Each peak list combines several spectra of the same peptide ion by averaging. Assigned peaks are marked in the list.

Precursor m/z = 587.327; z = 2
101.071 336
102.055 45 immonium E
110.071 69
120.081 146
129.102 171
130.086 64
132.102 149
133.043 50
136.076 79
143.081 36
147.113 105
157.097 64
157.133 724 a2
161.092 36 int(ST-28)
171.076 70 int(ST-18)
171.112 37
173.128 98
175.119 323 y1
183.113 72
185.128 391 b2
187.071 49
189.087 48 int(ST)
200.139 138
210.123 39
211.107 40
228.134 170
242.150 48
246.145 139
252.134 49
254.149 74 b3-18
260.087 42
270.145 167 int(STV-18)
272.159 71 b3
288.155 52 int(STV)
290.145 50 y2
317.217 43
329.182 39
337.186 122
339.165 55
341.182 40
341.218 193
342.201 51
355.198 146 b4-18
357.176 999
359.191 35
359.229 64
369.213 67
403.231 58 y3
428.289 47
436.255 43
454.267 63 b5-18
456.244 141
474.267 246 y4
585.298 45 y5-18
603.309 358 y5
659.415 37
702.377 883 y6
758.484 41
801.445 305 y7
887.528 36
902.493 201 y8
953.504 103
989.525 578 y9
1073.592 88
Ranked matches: {"ALSTVVEAIDR": 0.99}
Modifications: none
Intensity explained: 53%
Cleavages seen: 9 of 10
Protein match: ATP-dependent 6-phosphofructokinase isozyme 1 (pfkA, P0A796)
Protein positions: 143-153
Species: Escherichia coli
Order taken from the database: A1-L2

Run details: The sample material stems from Escherichia coli. Precursor fragmentation: HCD.